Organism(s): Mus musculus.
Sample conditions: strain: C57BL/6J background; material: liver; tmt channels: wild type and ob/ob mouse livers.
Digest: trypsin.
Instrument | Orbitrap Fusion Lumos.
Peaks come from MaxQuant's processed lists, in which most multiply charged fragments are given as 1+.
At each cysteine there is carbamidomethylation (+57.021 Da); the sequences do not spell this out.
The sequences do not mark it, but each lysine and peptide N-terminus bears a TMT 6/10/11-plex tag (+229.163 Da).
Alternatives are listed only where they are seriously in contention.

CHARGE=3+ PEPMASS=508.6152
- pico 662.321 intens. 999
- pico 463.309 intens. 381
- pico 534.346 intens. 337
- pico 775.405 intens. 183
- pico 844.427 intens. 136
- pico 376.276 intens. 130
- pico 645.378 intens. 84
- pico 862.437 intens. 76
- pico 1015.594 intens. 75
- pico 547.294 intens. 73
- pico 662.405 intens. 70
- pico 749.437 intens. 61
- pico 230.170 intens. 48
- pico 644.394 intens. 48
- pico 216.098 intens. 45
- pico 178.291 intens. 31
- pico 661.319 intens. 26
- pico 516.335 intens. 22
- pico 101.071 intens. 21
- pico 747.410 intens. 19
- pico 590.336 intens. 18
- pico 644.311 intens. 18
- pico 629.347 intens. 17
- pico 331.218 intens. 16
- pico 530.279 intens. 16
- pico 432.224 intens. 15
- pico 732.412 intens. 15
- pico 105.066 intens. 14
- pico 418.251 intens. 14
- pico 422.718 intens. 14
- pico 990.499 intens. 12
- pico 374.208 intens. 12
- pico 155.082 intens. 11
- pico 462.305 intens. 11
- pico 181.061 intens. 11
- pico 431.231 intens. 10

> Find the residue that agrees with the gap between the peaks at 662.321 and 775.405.
The two peaks differ by 113.084; this matches leucine or isoleucine (L/I), residue mass 113.084.

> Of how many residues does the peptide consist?
10 residues in total.

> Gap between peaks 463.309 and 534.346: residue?
Delta = 71.037; match: alanine (A) (residue mass 71.037).

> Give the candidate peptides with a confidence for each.
TSEDISQASK [99%]

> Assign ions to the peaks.
- 376.276: y1+
- 463.309: y2+
- 534.346: y3+
- 662.405: y4+
- 749.437: y5+
- 331.218: b1+
- 418.251: b2+
- 547.294: b3+
- 662.321: b4+
- 775.405: b5+
- 862.437: b6+
- 990.499: b7+
- 516.335: y3-H2O+
- 644.394: y4-H2O+
- 645.378: y4-NH3+
- 732.412: y5-NH3+
- 644.311: b4-H2O+
- 844.427: b6-H2O+
- 747.410: a5+
- 216.098: internal SQ
- 101.071: imm Q
- 230.170: whole tag

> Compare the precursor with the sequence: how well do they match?
The computed m/z is 508.6154; the error is therefore -0.4 ppm.